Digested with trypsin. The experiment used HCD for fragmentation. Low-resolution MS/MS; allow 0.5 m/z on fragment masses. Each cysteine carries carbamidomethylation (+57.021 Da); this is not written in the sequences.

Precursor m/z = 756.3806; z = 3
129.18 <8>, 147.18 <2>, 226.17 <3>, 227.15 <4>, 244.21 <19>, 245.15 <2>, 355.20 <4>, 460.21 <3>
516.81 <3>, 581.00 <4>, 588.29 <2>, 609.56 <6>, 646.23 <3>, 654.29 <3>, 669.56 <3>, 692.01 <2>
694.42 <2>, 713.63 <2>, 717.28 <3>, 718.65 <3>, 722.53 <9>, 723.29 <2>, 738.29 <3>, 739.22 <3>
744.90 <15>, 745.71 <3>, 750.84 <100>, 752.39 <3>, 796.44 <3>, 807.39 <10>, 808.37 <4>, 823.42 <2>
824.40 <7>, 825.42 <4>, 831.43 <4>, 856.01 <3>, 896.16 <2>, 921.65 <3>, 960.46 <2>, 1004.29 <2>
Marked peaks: y1 +K at 147.18; y2 +P at 244.21; y4 +SE at 460.21; y5 +K at 588.29; y6 +E at 717.28; y7 +N at 831.43; y8 +E at 960.46; y12^2 at 722.53; y15^2 +PGL at 856.01; b9 at 824.40; y2-18 at 226.17; y2-17 at 227.15; y3-18 at 355.20; a9 at 796.44; y14^2 or b9-17 at 807.39; b9 13C at 825.42
Plausible peptides:
1) QGSGARPGLPEKEENEKSEPK: confident, 99%
PTMs: none | Molecular formula: C94H155N29O36 | Calculated mass: 2266.1190 Da | Share of listed intensity explained: 31% | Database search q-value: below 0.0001 | Residues whose order the peaks leave open: Q1-R6, P7-L9, P10-E13, S18-E19